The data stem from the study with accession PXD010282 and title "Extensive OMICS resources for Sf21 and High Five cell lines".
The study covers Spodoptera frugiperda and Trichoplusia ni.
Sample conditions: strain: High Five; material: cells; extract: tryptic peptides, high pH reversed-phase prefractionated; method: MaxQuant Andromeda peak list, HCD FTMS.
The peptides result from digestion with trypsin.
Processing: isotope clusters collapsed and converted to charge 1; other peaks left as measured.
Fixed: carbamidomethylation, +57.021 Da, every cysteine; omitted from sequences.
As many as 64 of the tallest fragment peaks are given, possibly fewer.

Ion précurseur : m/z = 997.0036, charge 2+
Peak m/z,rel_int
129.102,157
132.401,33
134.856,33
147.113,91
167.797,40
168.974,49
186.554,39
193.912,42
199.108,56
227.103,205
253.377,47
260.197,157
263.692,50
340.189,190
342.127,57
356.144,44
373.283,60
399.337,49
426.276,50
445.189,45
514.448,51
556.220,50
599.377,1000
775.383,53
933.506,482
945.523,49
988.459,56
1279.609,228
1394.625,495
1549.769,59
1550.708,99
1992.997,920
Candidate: KTTIDDETEFVDPEILK 90%
Calculated monoisotopic mass: 1991.9939 Da
Mass error: -0.6 ppm
Backbone bonds with an ion: 5 of 16
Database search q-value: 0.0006
Source protein: Cap-specific mRNA (nucleoside-2'-O-)-methyltransferase 1 (LOC113498702, A0A7E5W1W8)
Protein positions: 257-273
Taxon: Trichoplusia ni
Neutral mass: 1991.993 Da
Stretches of unproven order: K1-V11, P13-E14
Peak annotations: 129.10 is y1-H2O | 147.11 is y1 | 199.11 is int(PE-CO) | 227.10 is int(PE) | 260.20 is y2 | 340.19 is int(PEI) | 373.28 is y3 | 426.28 is b4-H2O | 599.38 is y5 | 1279.61 is b11 | 1394.63 is b12 | 1993.00 is precursor